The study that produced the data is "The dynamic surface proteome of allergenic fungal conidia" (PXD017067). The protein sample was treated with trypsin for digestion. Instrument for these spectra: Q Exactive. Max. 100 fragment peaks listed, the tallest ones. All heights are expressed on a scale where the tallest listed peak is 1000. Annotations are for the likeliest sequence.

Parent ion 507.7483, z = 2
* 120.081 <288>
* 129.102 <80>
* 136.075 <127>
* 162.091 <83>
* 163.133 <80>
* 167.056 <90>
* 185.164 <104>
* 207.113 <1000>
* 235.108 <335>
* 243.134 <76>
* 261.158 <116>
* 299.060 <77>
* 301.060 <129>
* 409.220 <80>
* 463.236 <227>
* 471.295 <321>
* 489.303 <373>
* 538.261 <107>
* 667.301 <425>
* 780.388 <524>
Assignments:
y3 +YAR 409.22
y4 +E 538.26
y5 +E 667.30
y6 +L 780.39
b2 +SF 235.11
a2 207.11
int(LE) 243.13
int(FL) 261.16
F immonium 120.08
Y immonium 136.08
Rank 1: SFLEEYAR (99%)
PTMs: none
Molecular formula: C46H67N11O15
Calculated mass: 1013.4818 Da
Precursor error: +0.2 ppm
Intensity explained: 66%
Bonds covered: 4 of 7
Protein match: Tripeptidyl-peptidase sed2 (sed2, Q70J59)
Position in protein: 241-248